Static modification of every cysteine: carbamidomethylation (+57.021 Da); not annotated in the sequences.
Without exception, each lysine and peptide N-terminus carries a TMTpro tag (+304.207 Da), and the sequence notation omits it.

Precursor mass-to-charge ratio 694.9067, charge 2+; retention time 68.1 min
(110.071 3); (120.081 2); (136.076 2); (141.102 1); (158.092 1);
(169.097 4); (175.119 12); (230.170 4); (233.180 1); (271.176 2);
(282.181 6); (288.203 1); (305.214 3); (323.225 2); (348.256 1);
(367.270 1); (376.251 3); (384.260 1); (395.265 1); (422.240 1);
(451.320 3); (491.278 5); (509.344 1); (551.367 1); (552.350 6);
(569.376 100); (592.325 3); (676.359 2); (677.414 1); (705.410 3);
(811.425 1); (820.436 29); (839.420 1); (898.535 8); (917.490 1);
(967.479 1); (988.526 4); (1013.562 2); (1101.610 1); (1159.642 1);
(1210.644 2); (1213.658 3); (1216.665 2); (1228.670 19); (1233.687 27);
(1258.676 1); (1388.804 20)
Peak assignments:
  569.38 y5
  820.44 b5
  1388.80 precursor
  175.12 y1
  898.54 y8
  282.18 internal-PAL
  552.35 y5-NH3
  491.28 b2
  169.10 internal-PA
  988.53 b7
  305.21 tag ion
  592.33 b3
  705.41 b4
  376.25 b1
  271.18 y2-NH3
  1013.56 y9
  917.49 b6
  395.27 internal-PALL
  384.26 y3-NH3
  288.20 y2
  141.10 internal-PA-CO
  158.09 y1-NH3
  677.41 a4
  348.26 a1
  1101.61 b8
Leading candidate: ADTLDPALLR
Match probability: 0.99
PTMs: only the fixed ones | Theoretical neutral mass: 1387.7996 Da | Error: -0.5 ppm | Share of listed intensity explained: 73% | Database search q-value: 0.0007 | Organism: Rattus norvegicus | Precursor neutral mass: 1387.799 Da | Order not fixed by the main ion series: none

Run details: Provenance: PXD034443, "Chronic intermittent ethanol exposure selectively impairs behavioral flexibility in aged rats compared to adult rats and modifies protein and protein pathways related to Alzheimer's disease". The sample was taken from Rattus norvegicus. Sample details: material: hippocampus; time: young adult (8 weeks old at start); tmt mix: ethanol gavage and water gavage rats; fraction: 20. Peptides were produced with trypsin as the protease. Measured on Q Exactive HF.